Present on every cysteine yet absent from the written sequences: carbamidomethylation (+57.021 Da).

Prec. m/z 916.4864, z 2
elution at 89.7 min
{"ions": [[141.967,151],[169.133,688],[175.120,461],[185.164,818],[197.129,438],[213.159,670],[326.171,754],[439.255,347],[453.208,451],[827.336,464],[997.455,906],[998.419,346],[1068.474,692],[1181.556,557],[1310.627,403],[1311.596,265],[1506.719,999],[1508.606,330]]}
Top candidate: VIIPVELAGIVCDYDR, 0.99
Molecular formula: C82H134N20O25S; Calculated mass: 1830.9550 Da; Organism: Streptococcus pneumoniae; Order not shown by the fragments: V1-I2, P4-V5, G9-I10, V11-D13, Y14-D15
Assigned peaks:
169.133 → internal PV-CO
175.120 → y_1
185.164 → a_2
197.129 → internal PV
213.159 → b_2
326.171 → internal PVE
439.255 → internal IPVE
453.208 → y_3
827.336 → y_6
997.455 → y_8
1068.474 → y_9
1181.556 → y_10
1310.627 → y_11
1506.719 → y_13

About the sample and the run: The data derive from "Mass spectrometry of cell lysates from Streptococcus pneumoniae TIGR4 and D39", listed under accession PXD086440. Organisms in this study: Streptococcus pneumoniae TIGR4 and Streptococcus pneumoniae D39. Conditions of this sample: strain: D39; genotype: wild type; material: cell lysate; extract: size-exclusion fractions 4-5, >10 kDa, SDS-PAGE band. Digestion: trypsin. Instrument for these spectra: Q Exactive HF.